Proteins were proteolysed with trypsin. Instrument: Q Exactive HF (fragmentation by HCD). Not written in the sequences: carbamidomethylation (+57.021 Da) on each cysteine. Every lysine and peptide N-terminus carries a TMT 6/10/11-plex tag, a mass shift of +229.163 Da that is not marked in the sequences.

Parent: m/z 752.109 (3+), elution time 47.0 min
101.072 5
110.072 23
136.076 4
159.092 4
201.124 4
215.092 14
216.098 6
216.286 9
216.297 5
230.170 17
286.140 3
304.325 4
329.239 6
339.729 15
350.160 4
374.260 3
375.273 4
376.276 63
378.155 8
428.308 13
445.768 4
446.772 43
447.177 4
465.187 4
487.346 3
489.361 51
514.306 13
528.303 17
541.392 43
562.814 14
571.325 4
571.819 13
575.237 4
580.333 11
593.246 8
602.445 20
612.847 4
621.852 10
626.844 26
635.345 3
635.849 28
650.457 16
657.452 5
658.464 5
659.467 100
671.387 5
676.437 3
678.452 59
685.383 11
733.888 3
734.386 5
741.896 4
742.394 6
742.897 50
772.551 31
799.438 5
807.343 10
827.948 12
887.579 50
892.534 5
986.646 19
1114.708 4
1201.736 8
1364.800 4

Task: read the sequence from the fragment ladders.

For precursor m/z 752.109 and charge 3+: neutral mass 2253.305 Da.

y ions, from the C-terminus, starting at water plus a proton (19.018):
y1 376.276: +357.258 = K(+229.16)
y2 489.361: +113.085 = L/I
y3 602.445: +113.084 = L/I
y4 659.467: +57.022 = G
y5 772.551: +113.084 = L/I
y6 887.579: +115.028 = D
y7 986.646: +99.067 = V
y8 1114.708: +128.062 = Q
y9 1201.736: +87.028 = S
y10 1364.800: +163.064 = Y
Remaining mass between the last y ion and MH+: 889.51 = an unassigned stretch

b series read N-terminus first; origin at a proton (1.007):
b1 329.239: +328.232 = V with the terminal +229.16
b2 428.308: +99.069 = V
b3 541.392: +113.084 = L/I
b4 678.452: +137.060 = H

b 678.452 plus y 1364.800 differs from the neutral mass plus two protons by 212.07 = a gap, perhaps D + P

Partial sequence: VVLH[gap 212.07]YSQVDLGLLK. L stands for leucine or isoleucine, which have the same mass.

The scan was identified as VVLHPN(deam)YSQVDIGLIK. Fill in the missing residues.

212.07 = PN(deam) (calculated 212.080)
The peptide's calculated mass is 2253.314 Da.

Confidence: fairly high, 95%
Identified fragments:
y1	376.276
y2	489.361
y3	602.445
y4	659.467
y5	772.551
y6	887.579
y7	986.646
y8	1114.708
y9	1201.736
y10	1364.800
b1	329.239
b2	428.308
b3	541.392
b4	678.452
b4++	339.729
b6++	445.768
b11++	741.896
a4	650.457
internal SQ	216.098
internal DIG	286.140
Q immonium	101.072
H immonium	110.072
Y immonium	136.076
whole tag	230.170
b11++ isotope	742.394